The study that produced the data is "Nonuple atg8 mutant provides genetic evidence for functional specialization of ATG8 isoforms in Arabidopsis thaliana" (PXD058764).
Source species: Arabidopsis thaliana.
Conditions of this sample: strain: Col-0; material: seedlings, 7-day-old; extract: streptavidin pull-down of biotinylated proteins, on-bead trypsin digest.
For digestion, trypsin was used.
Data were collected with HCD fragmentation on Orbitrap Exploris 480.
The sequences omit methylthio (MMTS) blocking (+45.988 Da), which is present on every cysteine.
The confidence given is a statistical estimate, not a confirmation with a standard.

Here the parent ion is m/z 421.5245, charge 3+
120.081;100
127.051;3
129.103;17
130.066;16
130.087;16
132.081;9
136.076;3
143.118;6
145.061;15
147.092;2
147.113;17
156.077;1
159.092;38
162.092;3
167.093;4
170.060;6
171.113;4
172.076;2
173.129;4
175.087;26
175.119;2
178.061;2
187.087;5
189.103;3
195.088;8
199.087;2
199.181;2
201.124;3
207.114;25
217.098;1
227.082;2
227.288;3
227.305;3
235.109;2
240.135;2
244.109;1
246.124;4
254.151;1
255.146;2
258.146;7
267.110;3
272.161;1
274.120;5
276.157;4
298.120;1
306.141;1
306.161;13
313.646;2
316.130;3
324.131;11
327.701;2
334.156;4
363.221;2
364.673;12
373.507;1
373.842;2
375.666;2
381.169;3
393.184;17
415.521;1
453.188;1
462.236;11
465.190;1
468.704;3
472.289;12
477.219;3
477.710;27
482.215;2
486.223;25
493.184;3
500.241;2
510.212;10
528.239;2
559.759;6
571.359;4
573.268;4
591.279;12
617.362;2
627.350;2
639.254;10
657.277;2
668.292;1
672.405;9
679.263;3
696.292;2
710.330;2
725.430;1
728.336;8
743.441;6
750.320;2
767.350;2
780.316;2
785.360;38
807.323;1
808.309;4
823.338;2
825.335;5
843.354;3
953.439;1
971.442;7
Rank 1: GSFWGHEWEK
Confidence: 0.99
Next best: none close
Mods: none
Calculated mass: 1261.5516 Da
Precursor mass error: +0.0 ppm
Intensity explained: 69%
Backbone bonds with an ion: 8 of 9
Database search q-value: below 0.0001
Protein's organism: Arabidopsis thaliana
Observed mass: 1261.552 Da
Residues whose order the peaks leave open: G1-S2
Ions assigned: 120.08 [immonium F] | 127.05 [b_2-18] | 129.10 [y_1-18] | 130.09 [y_1-17] | 145.06 [b_2] | 147.11 [y_1] | 159.09 [immonium W] | 167.09 [internal-GH-28] | 195.09 [internal-GH] | 207.11 [internal-SF-28] | 217.10 [internal-SF-18] | 235.11 [internal-SF] | 244.11 [internal-WG] | 258.15 [y_2-18] | 267.11 [internal-HE] | 274.12 [b_3-18] | 276.16 [y_2] | 298.12 [internal-EW-18] | 306.16 [internal-FW-28] | 316.13 [internal-EW] | 324.13 [internal-GHE] | 334.16 [internal-FW] | 364.67 [y_5^2+] | 373.51 [y_8^3+] | 381.17 [internal-WGH] | 393.18 [y_6^2+] | 415.52 [precursor-18^3+] | 453.19 [internal-HEW] | 462.24 [y_3] | 477.22 [y_7-18^2+] | 477.71 [y_7-17^2+] | 486.22 [y_7^2+] | 510.21 [internal-WGHE] | 528.24 [internal-FWGH] | 559.76 [y_8^2+] | 573.27 [y_4-18] | 591.28 [y_4] | 710.33 [y_5-18] | 728.34 [y_5] | 767.35 [y_6-18] | 785.36 [y_6] | 971.44 [y_7]